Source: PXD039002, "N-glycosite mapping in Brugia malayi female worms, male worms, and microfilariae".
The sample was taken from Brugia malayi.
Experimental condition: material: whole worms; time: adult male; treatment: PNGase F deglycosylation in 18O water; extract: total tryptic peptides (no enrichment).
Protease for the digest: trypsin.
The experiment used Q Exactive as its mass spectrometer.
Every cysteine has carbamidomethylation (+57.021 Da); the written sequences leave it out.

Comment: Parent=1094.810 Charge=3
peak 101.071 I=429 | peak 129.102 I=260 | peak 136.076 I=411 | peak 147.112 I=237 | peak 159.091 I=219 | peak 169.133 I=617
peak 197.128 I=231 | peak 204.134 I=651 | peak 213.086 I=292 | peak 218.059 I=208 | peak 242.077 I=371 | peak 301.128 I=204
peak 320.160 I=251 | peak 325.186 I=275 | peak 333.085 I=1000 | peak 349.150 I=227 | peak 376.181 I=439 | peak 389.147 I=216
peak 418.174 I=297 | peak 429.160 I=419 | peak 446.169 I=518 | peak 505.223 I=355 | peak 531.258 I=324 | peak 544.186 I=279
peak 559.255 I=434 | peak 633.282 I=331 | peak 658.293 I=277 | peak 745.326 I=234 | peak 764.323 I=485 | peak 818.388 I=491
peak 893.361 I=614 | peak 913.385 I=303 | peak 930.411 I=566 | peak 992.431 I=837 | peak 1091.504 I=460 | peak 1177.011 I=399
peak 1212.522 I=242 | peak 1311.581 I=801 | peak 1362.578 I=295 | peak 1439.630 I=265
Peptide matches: {"GCDLIWNAPDTDDSSPVQGYVVEMQEGDGK": "99%"}
PTMs: only the fixed ones | Chemical formula: C138H208N36O53S2 | Bonds covered: 19 of 29 | Protein: non-specific serine/threonine protein kinase (bma-unc-22, A0A0K0JSP5) | Position in protein: 1209-1238 | Taxon: Brugia malayi | Observed mass: 3281.408 Da
Peaks accounted for: immonium Q 101.071, y1-H2O 129.102, immonium Y 136.076, y1 147.112, immonium W 159.091, internal PV-CO 169.133, internal PV 197.128, y2 204.134, internal PD 213.086, b2 218.059, internal WN 301.128, internal GYV 320.160, internal PVQ 325.186, b3 333.085, internal QGY 349.150, y4 376.181, internal CDL 389.147, a4 418.174, internal PDTD 429.160, b4 446.169, y5 505.223, a5 531.258, internal PDTDD 544.186, b5 559.255, y6 633.282, b6 745.326, y7 764.323, y15++ 818.388, y8 893.361, b8-NH3 913.385, b8 930.411, y9 992.431, y10 1091.504, y22++ 1177.011, y23++ 1212.522, y12 1311.581, y25++ 1362.578, y13 1439.630